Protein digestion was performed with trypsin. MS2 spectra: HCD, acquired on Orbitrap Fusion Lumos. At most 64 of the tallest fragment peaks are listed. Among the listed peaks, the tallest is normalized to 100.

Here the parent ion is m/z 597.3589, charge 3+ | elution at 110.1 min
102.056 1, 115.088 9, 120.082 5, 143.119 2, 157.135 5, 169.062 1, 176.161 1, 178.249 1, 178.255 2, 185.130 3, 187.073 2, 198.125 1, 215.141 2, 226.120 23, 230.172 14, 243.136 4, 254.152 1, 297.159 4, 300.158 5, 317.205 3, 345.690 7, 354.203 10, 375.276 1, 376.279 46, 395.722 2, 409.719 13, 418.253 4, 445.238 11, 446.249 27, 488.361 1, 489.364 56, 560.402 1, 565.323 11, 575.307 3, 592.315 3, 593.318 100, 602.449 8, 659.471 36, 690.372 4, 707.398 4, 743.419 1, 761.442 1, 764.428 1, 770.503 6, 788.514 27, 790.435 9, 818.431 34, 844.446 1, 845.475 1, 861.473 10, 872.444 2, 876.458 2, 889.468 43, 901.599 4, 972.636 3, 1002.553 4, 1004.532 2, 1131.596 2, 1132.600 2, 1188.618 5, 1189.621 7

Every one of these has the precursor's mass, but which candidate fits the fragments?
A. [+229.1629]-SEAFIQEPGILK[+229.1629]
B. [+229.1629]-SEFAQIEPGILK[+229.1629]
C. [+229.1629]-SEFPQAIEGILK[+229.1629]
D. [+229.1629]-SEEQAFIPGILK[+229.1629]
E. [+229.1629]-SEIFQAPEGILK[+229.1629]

C

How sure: 99%
Peak assignments:
102.06,E immonium
120.08,F immonium
157.14,int. AI-CO
169.06,int. EG-H2O
185.13,int. AI
187.07,int. EG
198.13,int. PQ-CO
215.14,int. IE-CO
226.12,int. PQ
230.17,intact tag
243.14,int. IE
297.16,int. PQA
300.16,int. IEG
317.21,b1
376.28,y1
418.25,a2
446.25,b2
489.36,y2
565.32,a3
575.31,b3-H2O
593.32,b3
602.45,y3
659.47,y4
690.37,b4
770.50,y5-H2O
788.51,y5
790.44,a5
818.43,b5
861.47,a6
872.44,b6-NH3
889.47,b6
901.60,y6
972.64,y7
1002.55,b7
1131.60,b8
1132.60,b8 M+1
1188.62,b9
1189.62,b9 M+1